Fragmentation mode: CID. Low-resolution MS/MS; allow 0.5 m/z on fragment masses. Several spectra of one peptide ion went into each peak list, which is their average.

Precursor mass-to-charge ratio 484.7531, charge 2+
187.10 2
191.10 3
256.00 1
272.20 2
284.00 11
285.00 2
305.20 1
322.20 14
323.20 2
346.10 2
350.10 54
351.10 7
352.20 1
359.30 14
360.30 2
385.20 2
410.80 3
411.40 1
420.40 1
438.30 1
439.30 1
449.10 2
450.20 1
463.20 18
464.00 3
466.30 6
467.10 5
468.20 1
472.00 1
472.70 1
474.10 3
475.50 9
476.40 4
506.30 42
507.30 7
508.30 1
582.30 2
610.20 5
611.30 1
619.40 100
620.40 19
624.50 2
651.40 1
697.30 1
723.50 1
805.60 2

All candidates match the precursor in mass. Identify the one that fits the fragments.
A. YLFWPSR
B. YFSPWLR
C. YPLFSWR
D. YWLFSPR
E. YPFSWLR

Option D, YWLFSPR.

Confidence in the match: 99%
Peaks accounted for: 619.40 -> y5; 350.10 -> b2; 506.30 -> y4; 620.40 -> y5 isotope; 463.20 -> b3; 322.20 -> a2; 359.30 -> y3; 475.50 -> prec-H2O++; 351.10 -> b2 isotope; 507.30 -> y4 isotope; 610.20 -> b4; 272.20 -> y2; 360.30 -> y3 isotope; 611.30 -> b4 isotope